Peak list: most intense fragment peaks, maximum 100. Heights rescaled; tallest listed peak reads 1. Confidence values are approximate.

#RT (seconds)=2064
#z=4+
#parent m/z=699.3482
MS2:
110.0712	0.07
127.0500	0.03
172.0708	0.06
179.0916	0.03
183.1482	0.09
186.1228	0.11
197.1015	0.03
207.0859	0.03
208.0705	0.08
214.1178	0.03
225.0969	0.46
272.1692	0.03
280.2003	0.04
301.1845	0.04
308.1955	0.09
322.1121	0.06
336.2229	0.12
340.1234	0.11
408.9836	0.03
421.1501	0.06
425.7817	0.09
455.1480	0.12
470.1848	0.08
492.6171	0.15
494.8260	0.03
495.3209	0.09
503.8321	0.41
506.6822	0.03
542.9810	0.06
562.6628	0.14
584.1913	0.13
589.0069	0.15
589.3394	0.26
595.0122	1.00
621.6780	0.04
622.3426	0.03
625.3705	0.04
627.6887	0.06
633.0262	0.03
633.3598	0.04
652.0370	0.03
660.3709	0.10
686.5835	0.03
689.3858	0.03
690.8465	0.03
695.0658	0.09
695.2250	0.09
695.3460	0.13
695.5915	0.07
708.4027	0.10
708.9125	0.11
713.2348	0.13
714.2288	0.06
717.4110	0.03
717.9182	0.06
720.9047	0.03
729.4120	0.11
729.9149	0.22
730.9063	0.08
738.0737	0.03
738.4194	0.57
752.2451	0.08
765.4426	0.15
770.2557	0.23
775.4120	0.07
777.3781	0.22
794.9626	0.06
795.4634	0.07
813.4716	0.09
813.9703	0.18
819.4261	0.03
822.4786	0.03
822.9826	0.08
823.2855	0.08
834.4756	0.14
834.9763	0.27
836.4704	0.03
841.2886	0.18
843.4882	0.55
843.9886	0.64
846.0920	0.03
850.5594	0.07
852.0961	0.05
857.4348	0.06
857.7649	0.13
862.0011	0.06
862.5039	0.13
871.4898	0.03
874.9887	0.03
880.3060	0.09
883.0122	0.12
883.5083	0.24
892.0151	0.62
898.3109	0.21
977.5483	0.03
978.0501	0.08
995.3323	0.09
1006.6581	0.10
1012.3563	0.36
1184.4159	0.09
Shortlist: {"SHDDEEGAGNPPIPEQDRPLLRVPR": 0.99}
PTMs: none; Calculated mass: 2793.3794 Da; Error: -5.6 ppm; Source protein: Rho GTPase-activating protein 36 (ARHGAP36, Q6ZRI8); Location: 510-534; Species: Homo sapiens; Observed mass: 2793.364 Da; Residues whose order the peaks leave open: S1-H2, P14-E15, Q16-D17, P19-R22, P24-R25
Peak identities:
mz,ion
272.1692,y2
186.1228,y3++
850.5594,y7
425.7817,y7++
1006.6581,y8
503.8321,y8++
336.2229,y8+++
625.3705,y10++
738.4194,y12++
492.6171,y12+++
794.9626,y13++
843.4882,y14++
562.6628,y14+++
892.0151,y15++
595.0122,y15+++
633.0262,y16+++
977.5483,y17++
652.0370,y17+++
857.4348,y23+++
225.0969,b2
340.1234,b3
455.1480,b4
584.1913,b5
713.2348,b6
770.2557,b7
841.2886,b8
421.1501,b8++
898.3109,b9
1012.3563,b10
506.6822,b10++
495.3209,y8-NH3++
729.4120,y12-H2O++
729.9149,y12-NH3++
834.4756,y14-H2O++
834.9763,y14-NH3++
883.0122,y15-H2O++
883.5083,y15-NH3++
207.0859,b2-H2O
322.1121,b3-H2O
695.2250,b6-H2O
752.2451,b7-H2O
823.2855,b8-H2O
880.3060,b9-H2O
995.3323,b10-NH3
197.1015,a2
172.0708,internal-GN
308.1955,internal-PPI
470.1848,internal-PEQD
110.0712,imm(H)
633.3598,y16+++ 13C
795.4634,y13++ 13C
843.9886,y14++ 13C
857.7649,y23+++ 13C

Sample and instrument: Derived from Homo sapiens. The protein sample was treated with trypsin for digestion. Fragmented using HCD.